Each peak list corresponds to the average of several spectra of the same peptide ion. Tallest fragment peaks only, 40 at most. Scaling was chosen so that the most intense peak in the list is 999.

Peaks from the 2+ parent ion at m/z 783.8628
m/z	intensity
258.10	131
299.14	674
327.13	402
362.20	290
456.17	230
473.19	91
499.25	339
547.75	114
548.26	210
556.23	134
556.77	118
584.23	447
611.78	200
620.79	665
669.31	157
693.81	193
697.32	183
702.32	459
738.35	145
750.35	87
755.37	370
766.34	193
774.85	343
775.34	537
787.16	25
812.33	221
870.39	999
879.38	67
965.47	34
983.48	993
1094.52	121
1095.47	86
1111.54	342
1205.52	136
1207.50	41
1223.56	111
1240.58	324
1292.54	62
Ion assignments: 258.10 = internal EQ, 299.14 = a2, 327.13 = b2, 362.20 = y3, 456.17 = b3, 499.25 = y4, 547.75 = y9-NH3^2, 556.23 = a4, 584.23 = b4, 611.78 = y10-H2O^2, 620.79 = y10^2, 669.31 = a5, 693.81 = y11-NH3^2, 697.32 = b5, 702.32 = y11^2, 738.35 = y6-NH3, 755.37 = y6, 774.85 = precursor-H2O^2, 775.34 = precursor-NH3^2, 812.33 = b6, 870.39 = y7, 965.47 = y8-H2O, 983.48 = y8, 1094.52 = y9-NH3, 1111.54 = y9, 1205.52 = b9, 1223.56 = y10-NH3, 1240.58 = y10, 1292.54 = b10
Possible sequences:
#1 YYEQLDQQHSQK, 0.99
Chemical formula: C68H99N19O24
Theoretical neutral mass: 1565.7110 Da
Explained intensity: 91%
Bonds covered: 9 of 11
Order not shown by the fragments: Q11-K12

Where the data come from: The sample is from Zea mays. Fragmentation: CID.